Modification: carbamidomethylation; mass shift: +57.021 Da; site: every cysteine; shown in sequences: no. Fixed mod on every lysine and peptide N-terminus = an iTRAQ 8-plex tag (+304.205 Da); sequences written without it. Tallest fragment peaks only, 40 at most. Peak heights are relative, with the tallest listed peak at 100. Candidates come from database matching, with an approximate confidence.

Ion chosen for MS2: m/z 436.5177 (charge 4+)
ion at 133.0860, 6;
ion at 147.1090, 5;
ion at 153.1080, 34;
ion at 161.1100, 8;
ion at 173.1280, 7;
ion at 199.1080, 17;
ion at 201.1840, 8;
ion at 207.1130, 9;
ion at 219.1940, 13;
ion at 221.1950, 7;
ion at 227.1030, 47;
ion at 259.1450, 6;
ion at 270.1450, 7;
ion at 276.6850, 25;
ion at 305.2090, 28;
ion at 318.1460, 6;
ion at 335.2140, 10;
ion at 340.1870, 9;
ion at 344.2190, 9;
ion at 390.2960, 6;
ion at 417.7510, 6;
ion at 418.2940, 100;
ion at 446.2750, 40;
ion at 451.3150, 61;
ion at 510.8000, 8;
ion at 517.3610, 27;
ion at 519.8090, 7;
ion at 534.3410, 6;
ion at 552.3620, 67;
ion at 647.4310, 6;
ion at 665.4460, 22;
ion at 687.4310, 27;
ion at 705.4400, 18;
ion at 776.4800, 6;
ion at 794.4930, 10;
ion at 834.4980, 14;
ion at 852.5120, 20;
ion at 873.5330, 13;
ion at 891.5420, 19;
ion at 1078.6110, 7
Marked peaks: [(451.3150, "y1+ +K"), (552.3620, "y2+ +T"), (276.6850, "y2++"), (665.4460, "y3+ +L"), (794.4930, "y4+ +E"), (891.5420, "y5+ +P"), (446.2750, "y5++"), (519.8090, "y6++ +F"), (418.2940, "b1+ +I"), (517.3610, "b2+ +V"), (705.4400, "b4+ +TS"), (852.5120, "b5+ +F"), (1078.6110, "b7+ +PE"), (647.4310, "y3-H2O+"), (776.4800, "y4-H2O+"), (873.5330, "y5-H2O+"), (510.8000, "y6-H2O++"), (687.4310, "b4-H2O+"), (834.4980, "b5-H2O+"), (390.2960, "a1+"), (199.1080, "int(PE-CO)"), (227.1030, "int(PE)"), (340.1870, "int(PEL)"), (305.2090, "tag ion")]
Best candidate: IVTSFPELTK
Estimated probability: 99%
PTMs: only the fixed ones; Formula: C67[13C]14H135N17[15N]2O22; Theoretical neutral mass: 1742.0439 Da; Precursor error: -1.3 ppm; Share of listed intensity explained: 80%; Backbone bonds with an ion: 8 of 9; Organism: Phaeodactylum tricornutum; Precursor neutral mass: 1742.042 Da; Order not fixed by the main ion series: T3-S4

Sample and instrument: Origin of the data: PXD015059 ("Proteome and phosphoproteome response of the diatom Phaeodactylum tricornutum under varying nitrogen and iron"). Organism: Phaeodactylum tricornutum. Experimental condition: material: cells. The protease used was trypsin. The measurements were made on LTQ Orbitrap Velos.